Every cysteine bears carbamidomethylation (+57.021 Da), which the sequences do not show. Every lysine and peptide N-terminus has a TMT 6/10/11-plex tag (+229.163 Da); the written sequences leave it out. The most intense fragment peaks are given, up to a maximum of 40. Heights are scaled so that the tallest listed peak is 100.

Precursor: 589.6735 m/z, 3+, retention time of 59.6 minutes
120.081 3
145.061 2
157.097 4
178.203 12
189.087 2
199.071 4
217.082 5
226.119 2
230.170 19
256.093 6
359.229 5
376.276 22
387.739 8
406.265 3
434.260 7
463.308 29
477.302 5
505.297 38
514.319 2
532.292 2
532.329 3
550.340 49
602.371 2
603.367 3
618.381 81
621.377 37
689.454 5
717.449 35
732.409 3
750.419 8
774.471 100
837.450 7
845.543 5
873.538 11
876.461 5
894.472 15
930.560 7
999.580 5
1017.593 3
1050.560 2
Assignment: GFALVGVGSEASSK
Match confidence: 0.99
Modifications: only the fixed ones; Formula: C73[13C]8H133N17[15N]2O24; Precursor error: +0.4 ppm; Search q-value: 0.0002; Source protein: Cleavage and polyadenylation specificity factor subunit 6 (Cpsf6, Q6NVF9); Protein's organism: Mus musculus; Order not fixed by the main ion series: G1-F2
Peak labels: b6 at 774.471, b4 at 618.381, y3 at 550.340, b3 at 505.297, y4 at 621.377, b5 at 717.449, y2 at 463.308, y1 at 376.276, tag ion at 230.170, y7 at 894.472, b7 at 873.538, y5 at 750.419, b8 at 930.560, y6 at 837.450, b2 at 434.260, a7 at 845.543, a5 at 689.454, SE internal at 217.082, b9-H2O at 999.580, y7-H2O at 876.461, a3 at 477.302, VG internal at 157.097, SE-H2O internal at 199.071, b9 at 1017.593, y5-H2O at 732.409, imm(F) at 120.081, y3-H2O at 532.329, y4-H2O at 603.367, a2 at 406.265, GS internal at 145.061, SE-CO internal at 189.087, y9 at 1050.560

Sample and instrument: The sample under study is from Mus musculus. The sample: run type: fraction series; material: liver; genotype: Hlcs floxed; time: 24 h fasted; tmt mix: eGFP-injected control and iCre-injected Hlcs liver knockout; fraction: 11. The peptides result from digestion with trypsin. Instrument: Orbitrap Fusion Lumos, HCD.